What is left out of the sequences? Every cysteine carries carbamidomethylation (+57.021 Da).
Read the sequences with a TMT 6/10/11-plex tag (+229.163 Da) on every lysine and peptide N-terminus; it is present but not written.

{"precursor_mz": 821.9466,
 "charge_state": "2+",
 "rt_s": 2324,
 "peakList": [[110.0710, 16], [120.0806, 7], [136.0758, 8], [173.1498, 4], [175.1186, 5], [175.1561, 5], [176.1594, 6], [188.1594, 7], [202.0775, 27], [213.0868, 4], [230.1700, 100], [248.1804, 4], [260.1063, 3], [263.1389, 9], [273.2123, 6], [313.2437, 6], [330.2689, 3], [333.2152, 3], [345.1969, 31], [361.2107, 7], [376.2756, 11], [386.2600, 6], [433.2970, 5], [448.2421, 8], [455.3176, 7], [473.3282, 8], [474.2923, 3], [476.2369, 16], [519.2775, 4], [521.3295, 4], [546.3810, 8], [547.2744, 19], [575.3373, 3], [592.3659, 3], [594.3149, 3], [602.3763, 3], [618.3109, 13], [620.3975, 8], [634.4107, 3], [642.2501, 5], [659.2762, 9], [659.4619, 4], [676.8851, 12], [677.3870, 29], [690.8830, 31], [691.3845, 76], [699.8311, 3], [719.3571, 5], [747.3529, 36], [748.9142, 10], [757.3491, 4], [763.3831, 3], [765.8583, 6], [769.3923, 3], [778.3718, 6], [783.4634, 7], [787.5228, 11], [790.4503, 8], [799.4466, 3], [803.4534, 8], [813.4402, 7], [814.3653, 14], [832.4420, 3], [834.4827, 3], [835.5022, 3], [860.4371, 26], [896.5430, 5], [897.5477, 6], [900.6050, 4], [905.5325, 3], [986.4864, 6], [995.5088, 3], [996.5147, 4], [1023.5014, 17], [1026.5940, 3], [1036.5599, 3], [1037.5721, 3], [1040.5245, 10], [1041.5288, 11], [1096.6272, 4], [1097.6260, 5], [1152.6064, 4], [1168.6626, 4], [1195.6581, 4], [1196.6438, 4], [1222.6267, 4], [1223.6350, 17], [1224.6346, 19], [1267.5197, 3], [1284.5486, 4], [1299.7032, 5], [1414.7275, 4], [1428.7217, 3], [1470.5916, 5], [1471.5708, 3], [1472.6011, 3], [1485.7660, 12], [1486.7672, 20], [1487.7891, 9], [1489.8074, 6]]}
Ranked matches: {"DMAAELYKPF": "99%"}
Mods: only the fixed ones
Molecular formula: C71[13C]8H121N13[15N]2O20S
Precursor mass error: -3.4 ppm
Share of listed intensity explained: 40%
Cleavage: one end was not made by the enzyme
Identified fragments:
Imm-F: 120.0806
Imm-Y: 136.0758
cleaved tag: 230.1700
y2: 263.1389
b1: 345.1969
a2: 448.2421
b2: 476.2369
a3: 519.2775
b3: 547.2744
b4: 618.3109
y3: 620.3975
internal LYK: 634.4107
b8(2+): 690.8830
a5: 719.3571
b5: 747.3529
y4: 783.4634
parent-NH3(2+): 813.4402
a6: 832.4420
b6: 860.4371
y5: 896.5430
y5 isotope: 897.5477
a7: 995.5088
a7 isotope: 996.5147
b7: 1023.5014
y7: 1096.6272

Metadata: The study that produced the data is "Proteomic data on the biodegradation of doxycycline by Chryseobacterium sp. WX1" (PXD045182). Species of origin: Chryseobacterium sp. P567. Digest: trypsin. The spectra come from Orbitrap Exploris 480, and fragmentation was by HCD.